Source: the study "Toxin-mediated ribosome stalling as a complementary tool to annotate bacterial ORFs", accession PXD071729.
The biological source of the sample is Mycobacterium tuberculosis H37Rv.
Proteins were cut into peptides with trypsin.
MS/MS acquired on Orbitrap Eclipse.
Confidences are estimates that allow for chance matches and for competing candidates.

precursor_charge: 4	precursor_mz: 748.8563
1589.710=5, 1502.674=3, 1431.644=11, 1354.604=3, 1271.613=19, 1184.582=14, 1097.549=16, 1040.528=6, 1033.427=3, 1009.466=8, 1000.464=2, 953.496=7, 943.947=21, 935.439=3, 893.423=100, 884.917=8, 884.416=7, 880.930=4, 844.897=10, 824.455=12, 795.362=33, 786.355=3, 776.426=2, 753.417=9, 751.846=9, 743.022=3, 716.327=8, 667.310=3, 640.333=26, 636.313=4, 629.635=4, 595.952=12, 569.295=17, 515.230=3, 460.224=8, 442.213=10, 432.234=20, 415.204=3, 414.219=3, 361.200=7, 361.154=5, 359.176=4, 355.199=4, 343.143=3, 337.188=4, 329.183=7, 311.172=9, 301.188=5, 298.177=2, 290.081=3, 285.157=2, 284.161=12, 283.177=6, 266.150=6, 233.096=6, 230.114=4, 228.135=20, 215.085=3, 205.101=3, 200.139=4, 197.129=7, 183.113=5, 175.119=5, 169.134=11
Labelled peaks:
175.119	y1
290.081	b2
776.426	y8
880.930	y17^2+
1097.549	y11-17
ID: C(cam)ETQTSLAANGVASFHFGNSHGSVSTIGR
Conf.: low, 60%
Close rivals: something else [low, 40%]
Probable second peptide in the scan: AGVMTPVSAC(cam)SSGSEAIAHAWR/3 at m/z 749.02, with b3 228.135, b4 359.176, y2 361.200, y3 432.234, b5 460.224, y4 569.295, y5 640.333, y6 753.417, y7 824.455, y8 953.496, y9 1040.528, y11 1184.582, y12 1271.613, y13 1431.644, y14 1502.674, y15 1589.710